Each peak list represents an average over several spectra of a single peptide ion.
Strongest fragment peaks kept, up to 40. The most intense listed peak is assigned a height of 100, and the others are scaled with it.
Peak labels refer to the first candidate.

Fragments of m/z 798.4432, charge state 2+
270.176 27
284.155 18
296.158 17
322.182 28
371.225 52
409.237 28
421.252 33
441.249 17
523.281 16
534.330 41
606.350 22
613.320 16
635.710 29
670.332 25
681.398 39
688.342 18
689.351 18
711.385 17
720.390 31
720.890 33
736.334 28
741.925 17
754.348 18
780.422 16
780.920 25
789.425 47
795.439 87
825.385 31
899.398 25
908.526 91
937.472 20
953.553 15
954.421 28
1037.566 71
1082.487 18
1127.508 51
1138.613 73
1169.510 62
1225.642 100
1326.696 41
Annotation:
270.176 → b3
322.182 → y2
371.225 → b4
421.252 → y3
534.330 → y4
613.320 → y10++
670.332 → b7-H2O
681.398 → y5
688.342 → b7
711.385 → y12-H2O++
720.390 → y12++
720.890 → y12++ M+1
789.425 → prec-H2O++
795.439 → y6
908.526 → y7
1037.566 → y8
1138.613 → y9
1225.642 → y10
1326.696 → y11
Shortlist:
1. GVLTSTELNFLVFR | very high
Formula: C74H118N18O21; Theoretical neutral mass: 1594.8719 Da; Bond coverage: 11 of 13; Residues whose order the peaks leave open: G1-V2, F13-R14

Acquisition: The sample analysed here came from Zea mays. Ion dissociation was performed by CID.